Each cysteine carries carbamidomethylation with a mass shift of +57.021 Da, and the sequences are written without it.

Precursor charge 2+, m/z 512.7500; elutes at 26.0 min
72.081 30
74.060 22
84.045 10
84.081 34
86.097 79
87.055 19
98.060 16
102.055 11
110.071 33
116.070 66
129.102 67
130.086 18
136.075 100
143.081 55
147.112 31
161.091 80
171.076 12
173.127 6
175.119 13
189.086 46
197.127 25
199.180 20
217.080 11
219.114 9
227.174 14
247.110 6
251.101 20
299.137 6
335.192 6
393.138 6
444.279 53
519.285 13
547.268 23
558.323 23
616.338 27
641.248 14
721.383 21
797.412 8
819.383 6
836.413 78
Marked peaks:
147.11 → y1+ +K
444.28 → y4+ +PSL
558.32 → y5+ +N
721.38 → y6+ +Y
836.41 → y7+ +N[Deamidated]
189.09 → b2+ +ST
129.10 → y1-H2O+
130.09 → y1-NH3+
819.38 → y7-NH3+
171.08 → b2-H2O+
161.09 → a2+
217.08 → int. TN[Deamidated]
393.14 → int. N[Deamidated]YN
74.06 → immonium T
84.08 → immonium K-NH3
86.10 → immonium L/I
87.06 → immonium N
136.08 → immonium Y
ID: STN[Deamidated]YNPSLK, near certain
Molecular formula: C44H69N11O17
Precursor neutral mass: 1023.485 Da
Order not fixed by the main ion series: S1-T2, P6-L8

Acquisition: Origin (species): Homo sapiens. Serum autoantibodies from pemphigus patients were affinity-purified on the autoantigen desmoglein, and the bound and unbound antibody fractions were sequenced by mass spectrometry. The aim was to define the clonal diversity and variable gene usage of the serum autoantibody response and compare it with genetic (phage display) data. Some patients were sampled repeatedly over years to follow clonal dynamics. Conditions of this sample: material: serum antibodies; clinical group: pemphigus; extract: desmoglein affinity-purified (bound) fraction; method: LC-MS/MS, Q Exactive Plus. Frag. method: HCD.